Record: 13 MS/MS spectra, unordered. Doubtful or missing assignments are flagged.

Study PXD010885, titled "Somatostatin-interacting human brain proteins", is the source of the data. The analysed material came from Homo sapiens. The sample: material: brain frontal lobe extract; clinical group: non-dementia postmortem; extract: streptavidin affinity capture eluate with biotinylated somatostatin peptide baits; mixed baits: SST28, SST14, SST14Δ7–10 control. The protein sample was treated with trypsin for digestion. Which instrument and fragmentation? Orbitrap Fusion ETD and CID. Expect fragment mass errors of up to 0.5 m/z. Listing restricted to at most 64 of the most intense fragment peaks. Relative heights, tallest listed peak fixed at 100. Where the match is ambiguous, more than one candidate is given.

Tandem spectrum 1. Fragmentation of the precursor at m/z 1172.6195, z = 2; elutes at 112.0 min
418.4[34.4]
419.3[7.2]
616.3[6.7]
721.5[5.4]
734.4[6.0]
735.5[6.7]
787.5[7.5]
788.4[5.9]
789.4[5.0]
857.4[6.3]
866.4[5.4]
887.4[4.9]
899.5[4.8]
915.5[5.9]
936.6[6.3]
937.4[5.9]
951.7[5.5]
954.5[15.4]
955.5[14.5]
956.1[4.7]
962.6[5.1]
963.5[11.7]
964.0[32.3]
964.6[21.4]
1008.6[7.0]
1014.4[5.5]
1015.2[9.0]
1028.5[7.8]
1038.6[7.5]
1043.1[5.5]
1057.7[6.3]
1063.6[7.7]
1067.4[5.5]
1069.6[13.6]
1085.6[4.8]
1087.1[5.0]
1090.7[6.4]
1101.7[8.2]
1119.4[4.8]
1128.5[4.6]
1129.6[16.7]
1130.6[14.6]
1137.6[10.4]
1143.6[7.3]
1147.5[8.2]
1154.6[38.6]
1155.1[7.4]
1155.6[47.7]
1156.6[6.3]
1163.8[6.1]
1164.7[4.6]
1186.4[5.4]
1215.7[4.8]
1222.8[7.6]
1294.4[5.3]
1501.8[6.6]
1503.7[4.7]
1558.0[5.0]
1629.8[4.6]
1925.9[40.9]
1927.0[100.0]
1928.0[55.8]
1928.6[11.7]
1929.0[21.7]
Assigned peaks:
787.5 y7
1130.6 y10 +TLQ[Deamidated]
1501.8 y13 +EEI
1629.8 y14 +Q
915.5 y16^2 +LS
1927.0 y17 +P
964.0 y17^2
418.4 b1 +[iTRAQ8plex]-I
1101.7 b7
1558.0 b11
1085.6 b17^2
899.5 y8-NH3
954.5 b6-H2O
1163.8 p-H2O^2
419.3 b1 13C
1928.0 y17 13C
Rank 1: [iTRAQ8plex]-IPLSQEEITLQ[Deamidated]GHAFEAR [very low, 25%]; or [iTRAQ8plex]-IPLSQ[Deamidated]EEITLQGHAFEAR [very low, 10%]
The doubt is over which residue is modified.

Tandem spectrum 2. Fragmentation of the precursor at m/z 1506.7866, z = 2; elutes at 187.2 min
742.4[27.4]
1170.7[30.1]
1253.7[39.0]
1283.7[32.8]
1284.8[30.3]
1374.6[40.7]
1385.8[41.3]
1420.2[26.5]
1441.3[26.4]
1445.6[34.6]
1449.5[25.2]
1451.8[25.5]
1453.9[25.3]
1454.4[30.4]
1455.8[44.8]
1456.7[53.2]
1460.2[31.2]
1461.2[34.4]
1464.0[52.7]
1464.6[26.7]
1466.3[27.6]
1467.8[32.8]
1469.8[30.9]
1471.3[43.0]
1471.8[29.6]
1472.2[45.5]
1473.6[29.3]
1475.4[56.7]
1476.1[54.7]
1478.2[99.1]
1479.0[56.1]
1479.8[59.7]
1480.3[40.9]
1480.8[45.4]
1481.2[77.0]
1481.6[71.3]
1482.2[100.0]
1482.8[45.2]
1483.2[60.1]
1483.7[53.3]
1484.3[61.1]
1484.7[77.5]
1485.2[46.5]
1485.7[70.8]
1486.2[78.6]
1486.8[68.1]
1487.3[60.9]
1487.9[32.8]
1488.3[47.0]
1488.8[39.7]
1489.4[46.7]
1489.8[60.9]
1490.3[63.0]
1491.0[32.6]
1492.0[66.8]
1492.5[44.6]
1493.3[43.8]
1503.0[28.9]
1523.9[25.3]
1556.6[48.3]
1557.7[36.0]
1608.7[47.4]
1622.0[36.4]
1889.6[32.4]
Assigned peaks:
742.4 y7
1170.7 y11
1283.7 y12 +I
1485.7 y14 +SD
1556.6 y15 +A
1253.7 b9
1455.8 b11 +MA
1284.8 y12 13C
1557.7 y15 13C
Rank 1: [iTRAQ8plex]-VAGTWYSLAMAASDISLLDAQSAPLR selected as M+1 [low, 60%]

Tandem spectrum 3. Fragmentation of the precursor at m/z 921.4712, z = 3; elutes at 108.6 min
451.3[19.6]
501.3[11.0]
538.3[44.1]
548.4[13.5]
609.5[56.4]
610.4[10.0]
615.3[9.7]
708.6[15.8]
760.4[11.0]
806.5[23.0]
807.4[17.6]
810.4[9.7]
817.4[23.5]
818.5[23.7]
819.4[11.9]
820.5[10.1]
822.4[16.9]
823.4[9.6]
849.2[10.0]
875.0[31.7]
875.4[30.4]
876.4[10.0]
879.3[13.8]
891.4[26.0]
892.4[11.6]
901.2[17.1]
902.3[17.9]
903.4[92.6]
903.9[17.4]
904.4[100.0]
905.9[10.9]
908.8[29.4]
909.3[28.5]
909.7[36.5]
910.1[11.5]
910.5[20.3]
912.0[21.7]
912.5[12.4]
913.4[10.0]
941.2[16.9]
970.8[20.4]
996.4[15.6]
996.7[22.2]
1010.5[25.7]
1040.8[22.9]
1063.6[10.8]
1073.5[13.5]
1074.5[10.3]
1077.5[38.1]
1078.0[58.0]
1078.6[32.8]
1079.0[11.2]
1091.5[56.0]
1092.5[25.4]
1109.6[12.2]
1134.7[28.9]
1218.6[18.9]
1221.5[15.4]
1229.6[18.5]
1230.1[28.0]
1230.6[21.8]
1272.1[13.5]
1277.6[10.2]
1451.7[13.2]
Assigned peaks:
451.3 y1 +K[iTRAQ8plex]
538.3 y2 +S
609.5 y3 +A
708.6 y4 +V
822.4 y5 +N
909.7 y6 +S
996.7 y7 +S
1109.6 y8 +I
891.4 b9
1091.5 b11 +TV
1277.6 b13 +SV
970.8 b20^2
1077.5 b22^2 +NV
1073.5 b11-H2O
818.5 b17-H2O^2
875.0 b18-H2O^2
610.4 y3 13C
823.4 y5 13C
892.4 b9 13C
1092.5 b11 13C
Rank 1: MSGDLSSNVTVSVTSSTISSNVASK[iTRAQ8plex] [high, 90%]
PTMs: an iTRAQ 8-plex tag on K25; Backbone bonds with an ion: 11 of 24; Protein's organism: Homo sapiens

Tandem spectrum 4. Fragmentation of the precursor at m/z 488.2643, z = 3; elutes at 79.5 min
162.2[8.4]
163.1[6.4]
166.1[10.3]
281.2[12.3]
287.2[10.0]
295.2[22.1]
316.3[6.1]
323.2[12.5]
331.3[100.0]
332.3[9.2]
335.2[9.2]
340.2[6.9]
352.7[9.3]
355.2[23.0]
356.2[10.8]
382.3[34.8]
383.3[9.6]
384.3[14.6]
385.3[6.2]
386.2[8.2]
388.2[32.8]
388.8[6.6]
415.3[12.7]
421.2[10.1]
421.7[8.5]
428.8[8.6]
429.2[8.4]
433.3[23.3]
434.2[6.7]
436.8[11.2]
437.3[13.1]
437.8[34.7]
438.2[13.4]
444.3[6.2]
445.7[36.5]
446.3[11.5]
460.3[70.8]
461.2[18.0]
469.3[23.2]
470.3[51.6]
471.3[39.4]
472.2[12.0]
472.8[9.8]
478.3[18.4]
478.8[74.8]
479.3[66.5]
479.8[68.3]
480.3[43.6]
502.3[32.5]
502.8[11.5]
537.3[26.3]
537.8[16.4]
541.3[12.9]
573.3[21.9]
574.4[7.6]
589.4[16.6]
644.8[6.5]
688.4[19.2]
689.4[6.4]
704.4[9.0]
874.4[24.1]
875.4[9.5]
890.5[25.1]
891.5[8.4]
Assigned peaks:
460.3 y4
573.3 y5 +I
287.2 y5^2
688.4 y6 +D
874.4 y8 +DA
437.8 y8^2
433.3 b1 +[iTRAQ8plex]-Q
589.4 b3 +GV
704.4 b4 +D
388.2 b5^2 +A
890.5 b6 +D
445.7 b6^2
502.3 b7^2 +I
644.8 b10^2 +N[Deamidated]GL
436.8 b6-H2O^2
434.2 b1 13C
461.2 y4 13C
574.4 y5 13C
689.4 y6 13C
875.4 y8 13C
891.5 b6 13C
Rank 1: [iTRAQ8plex]-QGVDADIN[Deamidated]GLR [high, 90%]
PTMs: an iTRAQ 8-plex tag on the N-terminus and deamidation on N8; Backbone bonds with an ion: 7 of 10; Protein's organism: Homo sapiens

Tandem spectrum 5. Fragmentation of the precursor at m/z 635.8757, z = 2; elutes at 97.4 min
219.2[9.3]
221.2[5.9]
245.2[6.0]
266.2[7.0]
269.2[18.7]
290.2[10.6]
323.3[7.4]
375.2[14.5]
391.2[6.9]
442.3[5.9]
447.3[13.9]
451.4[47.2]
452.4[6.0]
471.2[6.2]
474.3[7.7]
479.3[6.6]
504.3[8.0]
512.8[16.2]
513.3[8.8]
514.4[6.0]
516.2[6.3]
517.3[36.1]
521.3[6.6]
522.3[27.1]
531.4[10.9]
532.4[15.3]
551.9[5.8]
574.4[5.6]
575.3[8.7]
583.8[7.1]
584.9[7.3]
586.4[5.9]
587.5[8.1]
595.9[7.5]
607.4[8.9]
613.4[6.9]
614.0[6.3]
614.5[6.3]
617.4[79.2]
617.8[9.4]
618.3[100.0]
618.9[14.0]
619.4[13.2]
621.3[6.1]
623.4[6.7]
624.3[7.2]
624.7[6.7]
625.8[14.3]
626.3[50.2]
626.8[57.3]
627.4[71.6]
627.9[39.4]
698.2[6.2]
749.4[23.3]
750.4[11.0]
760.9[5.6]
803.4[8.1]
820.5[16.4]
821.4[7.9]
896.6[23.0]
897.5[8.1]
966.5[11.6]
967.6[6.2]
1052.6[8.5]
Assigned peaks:
451.4 y1 +K[iTRAQ8plex]
896.6 y5
512.8 y6^2 +Q
586.4 y7^2 +F
375.2 b3 +VFQ
820.5 b7
617.4 b5-H2O
803.4 b7-NH3
219.2 a2
607.4 a5
522.3 b4 or y2
618.3 y3-H2O or b5-NH3
749.4 b6 or y4
627.4 p-H2O^2
452.4 y1 13C
821.4 b7 13C
897.5 y5 13C
Rank 1: VFQFLNAK[iTRAQ8plex] [very high, 99%]
PTMs: an iTRAQ 8-plex tag on K8; Backbone bonds with an ion: 4 of 7; Protein's organism: Homo sapiens

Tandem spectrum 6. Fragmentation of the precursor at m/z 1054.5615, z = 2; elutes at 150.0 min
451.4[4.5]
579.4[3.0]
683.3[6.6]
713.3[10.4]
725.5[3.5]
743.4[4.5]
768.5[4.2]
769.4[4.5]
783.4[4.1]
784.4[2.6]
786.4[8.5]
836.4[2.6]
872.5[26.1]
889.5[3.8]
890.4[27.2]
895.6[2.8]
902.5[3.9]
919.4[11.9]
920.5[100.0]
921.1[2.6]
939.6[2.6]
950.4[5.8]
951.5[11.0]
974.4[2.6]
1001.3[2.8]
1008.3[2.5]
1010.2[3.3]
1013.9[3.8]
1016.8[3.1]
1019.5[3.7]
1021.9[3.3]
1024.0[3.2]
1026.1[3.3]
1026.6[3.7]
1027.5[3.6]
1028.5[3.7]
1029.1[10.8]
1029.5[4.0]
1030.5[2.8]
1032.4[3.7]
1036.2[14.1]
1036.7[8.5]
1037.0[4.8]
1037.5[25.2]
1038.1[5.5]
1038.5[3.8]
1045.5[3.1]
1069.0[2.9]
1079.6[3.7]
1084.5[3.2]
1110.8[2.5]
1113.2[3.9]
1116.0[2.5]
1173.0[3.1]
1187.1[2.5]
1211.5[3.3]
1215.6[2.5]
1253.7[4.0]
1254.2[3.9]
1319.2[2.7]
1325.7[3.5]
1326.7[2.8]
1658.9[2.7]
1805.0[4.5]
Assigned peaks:
451.4 y1 +K[iTRAQ8plex]
895.6 y5
1079.6 y7 +AI
1325.7 y9 +MD
783.4 b4
1029.5 b6 +MD
784.4 b4 13C
1030.5 b6 13C
Rank 1: [iTRAQ8plex]-SYLN[Deamidated]MDAIMEAIK[iTRAQ8plex] [low, 50%]

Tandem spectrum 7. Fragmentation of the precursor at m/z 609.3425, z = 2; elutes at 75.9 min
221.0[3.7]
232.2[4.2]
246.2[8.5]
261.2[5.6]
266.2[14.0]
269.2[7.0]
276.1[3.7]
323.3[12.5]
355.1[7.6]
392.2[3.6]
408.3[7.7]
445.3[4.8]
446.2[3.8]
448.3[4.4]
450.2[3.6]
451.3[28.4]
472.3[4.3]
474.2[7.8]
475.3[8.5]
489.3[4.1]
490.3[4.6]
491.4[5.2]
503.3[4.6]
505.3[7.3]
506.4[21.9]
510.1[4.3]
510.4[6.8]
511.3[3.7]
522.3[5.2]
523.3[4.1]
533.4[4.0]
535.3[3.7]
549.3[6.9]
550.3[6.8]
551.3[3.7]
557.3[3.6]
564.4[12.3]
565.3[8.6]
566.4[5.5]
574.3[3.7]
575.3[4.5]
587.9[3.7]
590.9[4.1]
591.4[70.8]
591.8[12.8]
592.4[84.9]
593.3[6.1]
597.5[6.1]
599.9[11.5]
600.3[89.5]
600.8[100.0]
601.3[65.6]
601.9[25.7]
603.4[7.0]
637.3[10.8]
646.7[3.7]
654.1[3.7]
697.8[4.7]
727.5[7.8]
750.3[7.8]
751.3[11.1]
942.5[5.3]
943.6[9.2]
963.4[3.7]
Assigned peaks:
451.3 y1 +K[iTRAQ8plex]
564.4 y2 +I
727.5 y3 +Y
942.5 y5 +SQ
276.1 b2 +QF
491.4 b4 +SQ
474.2 b4-NH3
637.3 b5-NH3
750.3 b6-NH3
600.8 p-H2O^2
Rank 1: QFSQYIK[iTRAQ8plex] [very low, 35%]

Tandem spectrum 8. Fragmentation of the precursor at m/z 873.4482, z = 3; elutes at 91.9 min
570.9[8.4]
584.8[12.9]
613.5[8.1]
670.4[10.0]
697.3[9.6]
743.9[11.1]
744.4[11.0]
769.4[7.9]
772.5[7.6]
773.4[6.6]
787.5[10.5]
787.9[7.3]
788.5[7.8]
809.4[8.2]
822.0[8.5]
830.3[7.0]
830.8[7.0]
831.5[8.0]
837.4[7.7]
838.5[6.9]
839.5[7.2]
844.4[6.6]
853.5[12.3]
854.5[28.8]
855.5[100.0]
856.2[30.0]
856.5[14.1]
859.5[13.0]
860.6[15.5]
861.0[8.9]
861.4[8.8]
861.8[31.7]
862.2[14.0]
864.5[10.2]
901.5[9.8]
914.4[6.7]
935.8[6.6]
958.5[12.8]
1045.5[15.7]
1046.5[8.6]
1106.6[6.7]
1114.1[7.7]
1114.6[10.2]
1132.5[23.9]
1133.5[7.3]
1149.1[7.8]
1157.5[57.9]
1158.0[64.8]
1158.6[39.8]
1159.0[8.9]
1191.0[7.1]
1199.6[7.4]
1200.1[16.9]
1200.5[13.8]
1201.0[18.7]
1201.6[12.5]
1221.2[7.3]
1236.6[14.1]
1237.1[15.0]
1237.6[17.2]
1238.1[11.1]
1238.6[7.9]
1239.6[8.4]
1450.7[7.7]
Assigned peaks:
697.3 y7
844.4 y8 +F
901.5 y9 +G
958.5 y10 +G
1045.5 y11 +S
1132.5 y12 +S
1450.7 y16
854.5 y19^2 +GSL
1114.1 y21^2 +SK[iTRAQ8plex]
584.8 b6^2
613.5 b7^2 +G
670.4 b9^2 +GG
743.9 b10^2 +F
787.5 b11^2 +S
859.5 b13^2 +SG
822.0 b12-H2O^2
1046.5 y11 13C
1133.5 y12 13C
Rank 1: [iTRAQ8plex]-SSK[iTRAQ8plex]GSLGGGFSSGGFSGGSFSR [very high, 99%]
PTMs: an iTRAQ 8-plex tag on the N-terminus and an iTRAQ 8-plex tag on K3; Backbone bonds with an ion: 11 of 21; Protein's organism: Homo sapiens; Termini: one end was not made by the enzyme

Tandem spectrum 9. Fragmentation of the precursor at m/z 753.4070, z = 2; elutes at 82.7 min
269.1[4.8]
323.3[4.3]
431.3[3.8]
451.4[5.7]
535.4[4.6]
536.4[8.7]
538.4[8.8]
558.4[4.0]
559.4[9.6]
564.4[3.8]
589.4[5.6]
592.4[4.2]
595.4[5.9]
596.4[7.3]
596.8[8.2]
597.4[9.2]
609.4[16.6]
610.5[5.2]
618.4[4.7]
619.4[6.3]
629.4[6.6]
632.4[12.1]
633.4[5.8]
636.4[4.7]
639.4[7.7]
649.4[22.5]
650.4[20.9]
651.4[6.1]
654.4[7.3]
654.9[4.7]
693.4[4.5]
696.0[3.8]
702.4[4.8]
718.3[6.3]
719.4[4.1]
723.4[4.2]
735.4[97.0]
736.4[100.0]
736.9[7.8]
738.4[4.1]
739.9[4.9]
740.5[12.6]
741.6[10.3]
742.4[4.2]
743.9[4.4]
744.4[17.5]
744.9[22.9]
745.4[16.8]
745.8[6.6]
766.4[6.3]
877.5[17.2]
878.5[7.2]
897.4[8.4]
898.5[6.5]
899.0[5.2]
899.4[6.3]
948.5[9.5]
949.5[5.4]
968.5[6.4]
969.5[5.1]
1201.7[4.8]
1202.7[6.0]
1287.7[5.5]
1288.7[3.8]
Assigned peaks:
451.4 y1 +K[iTRAQ8plex]
538.4 y2 +S
609.4 y3 +A
740.5 y4 +M
877.5 y5 +H
948.5 y6 +A
596.8 y8^2 +LM
654.4 y9^2 +D
558.4 b5
629.4 b6 +A
766.4 b7 +H
897.4 b8 +M
968.5 b9 +A
592.4 y3-NH3
723.4 y4-NH3
738.4 a7
744.4 p-H2O^2
610.5 y3 13C
878.5 y5 13C
949.5 y6 13C
Rank 1: VVDLMAHMASK[iTRAQ8plex] [very high, 99%]
PTMs: an iTRAQ 8-plex tag on K11; Backbone bonds with an ion: 8 of 10; Protein's organism: Homo sapiens

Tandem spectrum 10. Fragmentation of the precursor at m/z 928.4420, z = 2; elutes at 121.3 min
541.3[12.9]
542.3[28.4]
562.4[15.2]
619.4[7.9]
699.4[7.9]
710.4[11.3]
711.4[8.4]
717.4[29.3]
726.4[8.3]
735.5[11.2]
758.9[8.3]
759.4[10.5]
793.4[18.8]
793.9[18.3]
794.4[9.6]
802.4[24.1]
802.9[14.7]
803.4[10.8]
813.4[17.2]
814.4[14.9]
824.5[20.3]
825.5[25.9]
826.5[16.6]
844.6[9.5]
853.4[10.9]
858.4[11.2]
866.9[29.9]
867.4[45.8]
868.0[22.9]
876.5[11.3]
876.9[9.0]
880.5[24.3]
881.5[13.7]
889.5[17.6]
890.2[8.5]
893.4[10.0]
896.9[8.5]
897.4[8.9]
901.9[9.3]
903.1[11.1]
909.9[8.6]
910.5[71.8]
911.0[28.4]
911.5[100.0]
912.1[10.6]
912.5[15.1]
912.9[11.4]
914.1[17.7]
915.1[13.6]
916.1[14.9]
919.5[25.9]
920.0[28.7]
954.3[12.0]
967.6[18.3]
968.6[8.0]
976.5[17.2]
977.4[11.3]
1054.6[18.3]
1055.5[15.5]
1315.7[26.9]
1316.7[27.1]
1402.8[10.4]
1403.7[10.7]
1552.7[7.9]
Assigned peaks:
541.3 y6
802.4 y9 +GGF
889.5 y10 +S
976.5 y11 +S
562.4 b3 +[iTRAQ8plex]-GSL
619.4 b4 +G
880.5 b7 +GGF
967.6 b8 +S
1054.6 b9 +S
1315.7 b12 +GGF
1402.8 b13 +S
919.5 p-H2O^2
881.5 b7 13C
968.6 b8 13C
977.4 y11 13C
1055.5 b9 13C
1316.7 b12 13C
1403.7 b13 13C
Rank 1: [iTRAQ8plex]-GSLGGGFSSGGFSGGSFS [high, 90%]
PTMs: an iTRAQ 8-plex tag on the N-terminus; Backbone bonds with an ion: 7 of 17; Protein's organism: Homo sapiens; Termini: one end was not made by the enzyme

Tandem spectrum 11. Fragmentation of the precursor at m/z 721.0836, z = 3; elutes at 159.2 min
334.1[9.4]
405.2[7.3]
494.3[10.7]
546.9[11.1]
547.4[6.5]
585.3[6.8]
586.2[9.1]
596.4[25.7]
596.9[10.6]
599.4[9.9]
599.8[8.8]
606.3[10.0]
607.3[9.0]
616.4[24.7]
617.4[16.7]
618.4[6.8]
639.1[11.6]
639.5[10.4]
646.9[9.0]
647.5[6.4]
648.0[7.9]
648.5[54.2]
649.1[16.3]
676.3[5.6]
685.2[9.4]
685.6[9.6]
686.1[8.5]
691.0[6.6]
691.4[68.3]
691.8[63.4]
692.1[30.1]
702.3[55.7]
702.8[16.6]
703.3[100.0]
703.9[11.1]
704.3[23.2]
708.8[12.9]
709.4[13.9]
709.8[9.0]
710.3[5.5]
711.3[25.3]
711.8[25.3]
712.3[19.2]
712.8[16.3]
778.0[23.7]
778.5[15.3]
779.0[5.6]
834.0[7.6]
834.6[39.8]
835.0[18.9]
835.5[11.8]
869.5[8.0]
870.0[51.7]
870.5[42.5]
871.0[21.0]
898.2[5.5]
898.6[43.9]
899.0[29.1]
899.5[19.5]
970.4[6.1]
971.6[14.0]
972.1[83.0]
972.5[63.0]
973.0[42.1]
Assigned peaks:
494.3 y5
869.5 y8 +N[Deamidated]FL
970.4 y9 +T
546.9 b4^2
596.4 b5^2 +V
646.9 b6^2 +T
778.0 b8^2 +N[Deamidated]F
834.6 b9^2 +L
870.0 b10^2 +A
898.6 b11^2 +G
972.1 b12^2 +F
405.2 y4-H2O
Rank 1: [iTRAQ8plex]-LK[iTRAQ8plex]EIVTN[Deamidated]FLAGFEA [high, 95%]
PTMs: an iTRAQ 8-plex tag on the N-terminus, an iTRAQ 8-plex tag on K2 and deamidation on N7; Backbone bonds with an ion: 8 of 13; Protein's organism: Homo sapiens

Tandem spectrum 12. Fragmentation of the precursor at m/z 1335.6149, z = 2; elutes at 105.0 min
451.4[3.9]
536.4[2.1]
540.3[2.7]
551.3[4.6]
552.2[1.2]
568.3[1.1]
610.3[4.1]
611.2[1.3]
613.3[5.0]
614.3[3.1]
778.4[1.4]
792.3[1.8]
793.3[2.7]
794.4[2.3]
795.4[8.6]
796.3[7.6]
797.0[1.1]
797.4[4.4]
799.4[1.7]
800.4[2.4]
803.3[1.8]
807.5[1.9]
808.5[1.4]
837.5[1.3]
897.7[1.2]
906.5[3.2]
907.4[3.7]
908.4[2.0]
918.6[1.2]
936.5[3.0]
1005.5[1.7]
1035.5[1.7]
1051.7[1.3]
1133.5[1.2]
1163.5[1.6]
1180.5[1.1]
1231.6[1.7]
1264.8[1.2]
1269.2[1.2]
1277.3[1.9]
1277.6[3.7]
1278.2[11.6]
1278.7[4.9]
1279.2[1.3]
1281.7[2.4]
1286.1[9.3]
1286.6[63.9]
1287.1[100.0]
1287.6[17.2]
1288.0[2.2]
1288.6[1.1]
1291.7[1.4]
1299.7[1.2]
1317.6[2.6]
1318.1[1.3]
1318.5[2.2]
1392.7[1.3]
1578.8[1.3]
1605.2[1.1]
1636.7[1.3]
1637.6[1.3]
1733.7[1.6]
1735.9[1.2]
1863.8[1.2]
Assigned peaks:
451.4 y1 +K[iTRAQ8plex]
936.5 y5
1281.7 y8 +TED
778.4 b4-H3PO4
907.4 b5-H3PO4
1035.5 b6-H3PO4
1163.5 b7-H3PO4
1291.7 b8-H3PO4
1636.7 b11-H3PO4
1286.6 p-H3PO4^2
908.4 b5-H3PO4 13C
1637.6 b11-H3PO4 13C
Rank 1: [iTRAQ8plex]-FQS[Phospho]EEQQQTEDELQDK[iTRAQ8plex] [high, 85%]
PTMs: an iTRAQ 8-plex tag on the N-terminus, phosphorylation on S3 and an iTRAQ 8-plex tag on K16; Backbone bonds with an ion: 3 of 15; Protein's organism: Bos taurus

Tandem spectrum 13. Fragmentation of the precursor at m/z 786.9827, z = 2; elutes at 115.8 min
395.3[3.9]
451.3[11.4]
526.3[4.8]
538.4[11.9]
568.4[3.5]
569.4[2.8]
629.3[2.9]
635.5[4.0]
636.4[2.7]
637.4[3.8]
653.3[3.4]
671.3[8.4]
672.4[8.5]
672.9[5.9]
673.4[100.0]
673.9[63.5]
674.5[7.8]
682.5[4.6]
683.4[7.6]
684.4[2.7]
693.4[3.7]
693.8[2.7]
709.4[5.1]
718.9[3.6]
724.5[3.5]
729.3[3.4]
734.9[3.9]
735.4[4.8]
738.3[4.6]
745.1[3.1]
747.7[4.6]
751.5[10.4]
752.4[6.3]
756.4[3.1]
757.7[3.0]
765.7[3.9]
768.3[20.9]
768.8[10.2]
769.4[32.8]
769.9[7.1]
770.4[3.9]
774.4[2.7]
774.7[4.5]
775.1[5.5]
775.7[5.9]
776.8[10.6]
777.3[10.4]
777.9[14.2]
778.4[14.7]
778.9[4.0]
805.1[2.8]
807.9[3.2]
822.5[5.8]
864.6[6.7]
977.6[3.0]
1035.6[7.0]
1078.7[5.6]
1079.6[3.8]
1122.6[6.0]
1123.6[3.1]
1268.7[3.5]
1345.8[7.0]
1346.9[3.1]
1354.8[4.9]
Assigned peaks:
451.3 y1 +K[iTRAQ8plex]
538.4 y2 +S
637.4 y3 +V
751.5 y4 +N
864.6 y5 +L
977.6 y6 +L
1078.7 y7 +T
1345.8 y10 +PGI
673.4 y10^2
709.4 b7
822.5 b8 +L
1035.6 b10 +NV
1122.6 b11 +S
568.4 a6
777.9 p-H2O^2
752.4 y4 13C
1079.6 y7 13C
1123.6 b11 13C
1346.9 y10 13C
Rank 1: NIPGITLLNVSK[iTRAQ8plex] [very high, 99%]
PTMs: an iTRAQ 8-plex tag on K12; Backbone bonds with an ion: 8 of 11; Protein's organism: Homo sapiens